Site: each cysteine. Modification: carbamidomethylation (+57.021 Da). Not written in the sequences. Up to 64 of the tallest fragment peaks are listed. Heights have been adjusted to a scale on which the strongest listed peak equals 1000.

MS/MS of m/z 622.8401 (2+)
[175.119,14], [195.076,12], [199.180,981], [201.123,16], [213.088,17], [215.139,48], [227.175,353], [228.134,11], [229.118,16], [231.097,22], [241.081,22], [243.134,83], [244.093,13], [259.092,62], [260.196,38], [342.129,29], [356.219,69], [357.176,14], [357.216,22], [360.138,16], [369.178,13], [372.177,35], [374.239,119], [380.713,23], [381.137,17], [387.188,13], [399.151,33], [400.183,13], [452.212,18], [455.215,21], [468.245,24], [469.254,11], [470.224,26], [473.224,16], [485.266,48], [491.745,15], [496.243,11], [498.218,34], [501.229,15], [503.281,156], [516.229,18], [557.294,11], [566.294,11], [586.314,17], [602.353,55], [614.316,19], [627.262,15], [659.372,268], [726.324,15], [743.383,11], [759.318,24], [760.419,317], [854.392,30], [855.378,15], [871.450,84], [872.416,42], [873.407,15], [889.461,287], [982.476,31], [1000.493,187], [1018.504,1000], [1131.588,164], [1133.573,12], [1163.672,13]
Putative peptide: IIEETGVENLK
Chance of being right: 0.99
Modified residues: none
Elemental formula: C54H93N13O20
Share of listed intensity explained: 87%
Bonds covered: 9 of 10
Taxon: Aquifex aeolicus
Annotated peaks:
mz,ion
199.180,a2
201.123,internal VE-CO
213.088,internal ET-H2O
215.139,internal IE-CO
227.175,b2
228.134,internal NL
229.118,internal VE
231.097,internal ET
241.081,internal EE-H2O
243.134,internal IE
244.093,internal EN
259.092,internal EE
260.196,y2
342.129,internal EET-H2O
356.219,b3
357.176,internal ENL
357.216,y3-NH3
360.138,internal EET
372.177,internal IEE
374.239,y3
380.713,y7++
387.188,internal ETGV
400.183,internal GVEN
473.224,internal IEET
503.281,y4
557.294,y10-H2O++
566.294,y10++
586.314,b5
602.353,y5
659.372,y6
760.419,y7
889.461,y8
1000.493,y9-H2O
1018.504,y9
1131.588,y10

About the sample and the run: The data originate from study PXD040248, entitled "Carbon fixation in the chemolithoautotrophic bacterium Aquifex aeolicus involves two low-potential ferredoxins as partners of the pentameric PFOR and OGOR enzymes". The sample under study is from Aquifex aeolicus. Sample conditions: strain: VF5; material: cells; medium: SME mineral medium with thiosulfate under H2/CO2; time: late exponential phase; extract: total protein extract (5% SDS), S-Trap digestion. The sample was digested using trypsin. MS/MS on Q Exactive, fragmentation by HCD.